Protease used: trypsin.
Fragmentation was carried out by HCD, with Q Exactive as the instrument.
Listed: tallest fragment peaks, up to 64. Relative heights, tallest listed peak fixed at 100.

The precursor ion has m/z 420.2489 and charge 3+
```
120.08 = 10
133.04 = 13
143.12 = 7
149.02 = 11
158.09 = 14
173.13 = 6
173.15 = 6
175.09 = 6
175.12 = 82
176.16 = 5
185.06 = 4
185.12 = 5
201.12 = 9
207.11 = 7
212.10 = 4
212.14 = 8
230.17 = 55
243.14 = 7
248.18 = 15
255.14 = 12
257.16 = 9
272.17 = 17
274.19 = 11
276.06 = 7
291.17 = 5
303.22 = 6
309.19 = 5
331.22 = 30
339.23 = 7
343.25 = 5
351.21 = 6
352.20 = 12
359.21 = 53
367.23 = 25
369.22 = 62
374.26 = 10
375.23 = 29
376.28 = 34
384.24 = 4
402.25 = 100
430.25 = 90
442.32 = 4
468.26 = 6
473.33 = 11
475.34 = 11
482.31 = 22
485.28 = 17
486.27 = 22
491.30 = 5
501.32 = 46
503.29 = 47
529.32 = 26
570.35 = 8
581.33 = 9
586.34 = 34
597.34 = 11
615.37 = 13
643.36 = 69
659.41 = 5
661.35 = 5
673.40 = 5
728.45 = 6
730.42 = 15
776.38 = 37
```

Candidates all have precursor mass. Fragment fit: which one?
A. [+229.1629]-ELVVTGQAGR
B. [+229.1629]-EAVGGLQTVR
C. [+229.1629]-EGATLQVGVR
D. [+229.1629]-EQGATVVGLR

Option B.

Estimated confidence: high
Explained peaks: {"y1": 175.12, "y2": 274.19, "y3": 375.23, "y4": 503.29, "y6": 673.40, "y7": 730.42, "b1": 359.21, "b2": 430.25, "b3": 529.32, "b4": 586.34, "b5": 643.36, "y1-NH3": 158.09, "y2-NH3": 257.16, "y4-H2O": 485.28, "y4-NH3": 486.27, "y4-H2O^2+": 243.14, "a1": 331.22, "a2": 402.25, "a3": 501.32, "a5": 615.37, "internal-TV-CO": 173.13, "internal-TV": 201.12, "intact tag": 230.17}